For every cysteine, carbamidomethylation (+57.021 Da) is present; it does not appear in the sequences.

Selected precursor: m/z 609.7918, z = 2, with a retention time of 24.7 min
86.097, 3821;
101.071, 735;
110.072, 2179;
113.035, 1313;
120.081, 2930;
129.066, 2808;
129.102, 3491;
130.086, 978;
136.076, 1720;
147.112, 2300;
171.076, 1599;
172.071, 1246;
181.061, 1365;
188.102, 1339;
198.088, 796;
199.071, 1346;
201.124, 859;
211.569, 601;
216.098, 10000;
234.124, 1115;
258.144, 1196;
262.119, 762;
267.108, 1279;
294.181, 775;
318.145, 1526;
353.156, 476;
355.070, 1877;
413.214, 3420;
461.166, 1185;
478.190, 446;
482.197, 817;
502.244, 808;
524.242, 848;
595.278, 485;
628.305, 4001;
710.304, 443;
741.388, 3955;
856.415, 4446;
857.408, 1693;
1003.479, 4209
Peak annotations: Imm-L/I = 86.097, Imm-Q = 101.071, Imm-H = 110.072, Imm-F = 120.081, y1-H2O = 129.102, y1-NH3 = 130.086, y1 = 147.112, a2 = 188.102, b2-H2O = 198.088, b2-NH3 = 199.071, int. LS = 201.124, b2 = 216.098, int. NF-CO = 234.124, y2-H2O = 258.144, int. NF = 262.119, int. HE = 267.108, int. SQH = 353.156, y3 = 413.214, b4-NH3 = 461.166, b4 = 478.190, int. SQHE = 482.197, y8^2+ = 502.244, y4-NH3 = 524.242, y5 = 628.305, y6 = 741.388, y7 = 856.415, y8 = 1003.479
Match: TNFDLSQHEK
Reliability: almost certain
Modifications: none; Molecular formula: C52H79N15O19; Calculated mass: 1217.5677 Da; Residues the ladder does not order: T1-N2, S6-Q7, H8-E9

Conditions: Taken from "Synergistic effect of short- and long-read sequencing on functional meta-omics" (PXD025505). Sample conditions: organism: human gut metagenome; material: feces; clinical group: healthy; extract: protein fraction from sequential DNA/RNA/protein extraction, in-gel tryptic digest. Protease for the digest: trypsin. Acquisition instrument: Q Exactive HF.